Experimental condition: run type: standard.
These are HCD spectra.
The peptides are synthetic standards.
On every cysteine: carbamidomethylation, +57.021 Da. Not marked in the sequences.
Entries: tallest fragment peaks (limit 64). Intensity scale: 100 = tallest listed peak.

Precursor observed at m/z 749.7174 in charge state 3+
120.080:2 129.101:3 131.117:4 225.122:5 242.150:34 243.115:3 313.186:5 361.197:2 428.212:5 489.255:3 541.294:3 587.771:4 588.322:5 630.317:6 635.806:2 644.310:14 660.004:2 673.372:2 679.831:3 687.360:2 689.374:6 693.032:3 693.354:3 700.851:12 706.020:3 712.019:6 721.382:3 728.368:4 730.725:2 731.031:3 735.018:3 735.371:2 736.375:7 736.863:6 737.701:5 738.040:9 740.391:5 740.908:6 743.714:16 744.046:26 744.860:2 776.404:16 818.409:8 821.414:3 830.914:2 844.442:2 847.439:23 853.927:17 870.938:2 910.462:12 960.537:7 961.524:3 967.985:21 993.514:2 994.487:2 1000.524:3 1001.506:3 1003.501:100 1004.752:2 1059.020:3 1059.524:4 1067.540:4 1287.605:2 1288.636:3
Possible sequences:
  LQADLACMRDLIASTVQWR (prob. 99%)
Modifications: only the fixed ones; Precursor error: +0.2 ppm; Intensity explained: 78%; Backbone bonds with an ion: 15 of 18; Precursor neutral mass: 2246.130 Da
Ions assigned: y2 +WR at 361.197 | y3 +Q at 489.255 | y4 +V at 588.322 | y5 +T at 689.374 | y6 +S at 776.404 | y7 +A at 847.439 | y8 +I at 960.537 | y13^2 at 818.409 | y14^2 +A at 853.927 | y15^2 +L at 910.462 | y16^2 +D at 967.985 | y17^2 +A at 1003.501 | y18^2 +Q at 1067.540 | y18^3 at 712.019 | b2 +LQ at 242.150 | b3 +A at 313.186 | b4 +D at 428.212 | b5 +L at 541.294 | b9 at 1059.524 | b10^2 +D at 587.771 | b11 +L at 1287.605 | b11^2 at 644.310 | b12^2 +I at 700.851 | b13^2 +A at 736.375 | y17-18^2 at 994.487 | y18-17^2 at 1059.020 | b2-17 at 225.122 | b11-17^2 at 635.806 | b15-18^2 at 821.414 | b16-18^2 at 870.938 | precursor-18^3 at 743.714 | precursor-17^3 at 744.046